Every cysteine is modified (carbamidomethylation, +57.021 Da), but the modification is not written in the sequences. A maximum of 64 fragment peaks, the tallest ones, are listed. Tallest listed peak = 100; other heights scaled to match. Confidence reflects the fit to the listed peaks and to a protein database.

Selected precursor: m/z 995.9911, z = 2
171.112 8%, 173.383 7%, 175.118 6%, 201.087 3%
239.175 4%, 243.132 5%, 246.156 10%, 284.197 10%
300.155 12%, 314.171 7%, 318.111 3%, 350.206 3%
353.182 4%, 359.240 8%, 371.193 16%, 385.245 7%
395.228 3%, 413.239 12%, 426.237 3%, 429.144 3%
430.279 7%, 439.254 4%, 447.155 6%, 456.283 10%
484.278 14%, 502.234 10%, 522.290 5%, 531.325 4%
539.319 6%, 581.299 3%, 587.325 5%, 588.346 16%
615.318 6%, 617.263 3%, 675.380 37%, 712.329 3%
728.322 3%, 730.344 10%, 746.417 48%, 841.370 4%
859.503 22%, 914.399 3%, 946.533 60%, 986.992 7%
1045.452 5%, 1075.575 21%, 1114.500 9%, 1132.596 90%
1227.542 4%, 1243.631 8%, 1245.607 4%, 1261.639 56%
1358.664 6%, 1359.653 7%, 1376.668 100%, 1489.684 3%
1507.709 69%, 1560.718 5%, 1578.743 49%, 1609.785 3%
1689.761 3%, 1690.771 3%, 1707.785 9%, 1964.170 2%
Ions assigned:
* 171.112 = b2
* 175.118 = y1
* 201.087 = internal EA
* 243.132 = internal LE
* 246.156 = y2
* 284.197 = b3
* 300.155 = internal GLE
* 314.171 = internal LEA
* 318.111 = internal AMD
* 359.240 = y3
* 371.193 = internal GLEA
* 385.245 = a4
* 395.228 = b4-H2O
* 413.239 = b4
* 430.279 = y4
* 447.155 = internal EAMD
* 456.283 = a5
* 484.278 = b5
* 531.325 = y5
* 587.325 = a6
* 588.346 = y6
* 615.318 = b6
* 675.380 = y7
* 712.329 = b7-H2O
* 730.344 = b7
* 746.417 = y8
* 841.370 = b8-H2O
* 859.503 = y9
* 946.533 = y10
* 986.992 = precursor-H2O^2
* 1045.452 = b10
* 1075.575 = y11
* 1132.596 = y12
* 1243.631 = y13-H2O
* 1261.639 = y13
* 1358.664 = y14-H2O
* 1376.668 = y14
* 1489.684 = y15-H2O
* 1507.709 = y15
* 1578.743 = y16
* 1689.761 = y17-H2O
* 1690.771 = y17-NH3
* 1707.785 = y17
Peptide call: LGLEAMDEGESLASGTALAR
Probability correct: 99%
Backbone bonds with an ion: 18 of 19 | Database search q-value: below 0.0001

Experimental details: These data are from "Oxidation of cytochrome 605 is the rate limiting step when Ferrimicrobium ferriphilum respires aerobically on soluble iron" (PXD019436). Species sampled: Ferrimicrobium acidiphilum DSM 19497. The study asks which respiratory proteins let the acidophilic actinobacterium Ferrimicrobium acidiphilum oxidise extracellular ferrous iron, combining in situ absorbance kinetics on intact cells with genomic and proteomic analysis. For the proteome, a single cell pellet was digested and fractionated offline into 12 fractions, each analysed by LC-MS/MS. The peptides come from proteins digested with trypsin. How were the spectra acquired? On Orbitrap Fusion, using HCD.